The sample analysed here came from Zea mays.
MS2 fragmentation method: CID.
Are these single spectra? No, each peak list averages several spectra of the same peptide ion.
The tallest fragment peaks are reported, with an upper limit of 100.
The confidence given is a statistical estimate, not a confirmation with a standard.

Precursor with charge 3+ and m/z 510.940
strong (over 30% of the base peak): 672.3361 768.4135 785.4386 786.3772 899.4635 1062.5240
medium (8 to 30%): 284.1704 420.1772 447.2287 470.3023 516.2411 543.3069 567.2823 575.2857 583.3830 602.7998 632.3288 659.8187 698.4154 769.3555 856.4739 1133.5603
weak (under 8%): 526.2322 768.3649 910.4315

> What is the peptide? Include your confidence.
  VLNAAYLNPQYHK	near certain, 99%

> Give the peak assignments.
y5 (672.3361), y6 (786.3772), y7 (899.4635), y8 (1062.5240), y9 (1133.5603), internal NAAY (420.1772), y3 (447.2287), y11^2 (659.8187), y2 (284.1704), y10^2 (602.7998), y9^2 (567.2823), b6 (632.3288), y6-17 (769.3555), y4 (575.2857), internal PQYH (526.2322)

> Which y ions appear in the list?
y2, y3, y4, y5, y6, y7, y8, y9, y10 and y11.

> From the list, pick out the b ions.
b6.

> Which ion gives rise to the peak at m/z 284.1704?
The peak at m/z 284.1704 is the ion y2, which here means the last 2 residues (HK), charge 1+.